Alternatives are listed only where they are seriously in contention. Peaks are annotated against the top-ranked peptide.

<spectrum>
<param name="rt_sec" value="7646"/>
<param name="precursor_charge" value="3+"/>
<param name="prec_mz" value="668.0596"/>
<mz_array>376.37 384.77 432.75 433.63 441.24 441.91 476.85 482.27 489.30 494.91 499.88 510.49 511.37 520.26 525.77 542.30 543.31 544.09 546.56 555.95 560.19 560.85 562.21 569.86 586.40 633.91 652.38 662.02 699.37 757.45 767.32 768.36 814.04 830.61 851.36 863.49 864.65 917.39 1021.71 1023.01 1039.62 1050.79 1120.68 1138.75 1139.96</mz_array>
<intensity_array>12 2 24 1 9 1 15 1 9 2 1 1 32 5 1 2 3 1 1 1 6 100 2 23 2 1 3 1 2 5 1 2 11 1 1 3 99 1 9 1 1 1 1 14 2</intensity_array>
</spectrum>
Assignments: 376.37: y1; 489.30: y2; 652.38: y3; 864.65: y5; 432.75: y5^2+; 542.30: b3; 768.36: b5; 441.24: b6^2+; 476.85: b7^2+; 520.26: b8^2+; 1138.75: b9; 569.86: b9^2+; 757.45: b12^2+; 814.04: b13^2+; 863.49: b6-H2O; 511.37: b8-H2O^2+; 560.85: b9-H2O^2+
Best match: [+229.1629]-AIQPELASVPDYLK[+229.1629]
Probability correct: 99%
Mods: a TMT 6/10/11-plex tag on the N-terminus and a TMT 6/10/11-plex tag on K14 | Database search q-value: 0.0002 | Organism: Paratrimastix pyriformis | Observed mass: 2001.157 Da

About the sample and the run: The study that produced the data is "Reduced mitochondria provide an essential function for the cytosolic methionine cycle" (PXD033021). Organism of origin: Paratrimastix pyriformis. Recorded for this sample: material: cells; tmt channels: differential centrifugation subcellular fractions (LOPIT). The proteins were cleaved with trypsin. The fragmentation method was CID, and the measurements were made on Orbitrap Fusion. Fragment m/z values are accurate only to about 0.5.